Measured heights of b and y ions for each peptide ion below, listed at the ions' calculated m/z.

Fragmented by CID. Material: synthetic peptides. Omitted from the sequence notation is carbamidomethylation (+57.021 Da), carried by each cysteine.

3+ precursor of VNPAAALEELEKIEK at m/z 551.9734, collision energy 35
777.9223 | 50 [y14++],
637.3668 | 12 [b7],
601.3373 | 25 [y10++],
214.1186 | 100 [b2]

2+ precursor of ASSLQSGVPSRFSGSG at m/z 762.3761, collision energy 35
1217.6273 | 3 [b12],
1165.5596 | 5 [y12],
1070.5588 | 3 [b11],
1037.5011 | 13 [y11],
950.4690 | 8 [y10],
914.4578 | 1 [b10],
893.4476 | 4 [y9],
794.3792 | 100 [y8],
730.3730 | 32 [b8],
726.8575 | 2 [y15++],
724.8600 | 9 [b15++],
697.3264 | 2 [y7],
683.3415 | 4 [y14++],
681.3441 | 3 [b14++],
652.8333 | 7 [b13++],
639.8255 | 3 [y13++],
631.3046 | 2 [b7],
610.2944 | 2 [y6],
583.2834 | 1 [y12++],
574.2831 | 3 [b6],
487.2511 | 3 [b5],
454.1932 | 1 [y5]

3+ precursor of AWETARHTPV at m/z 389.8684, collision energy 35
548.7803 | 19 [y9++],
477.2330 | 5 [b8++],
455.7407 | 100 [y8++],
426.7092 | 1 [b7++],
316.1867 | 1 [y3],
258.1237 | 22 [b2],
215.1390 | 6 [y2]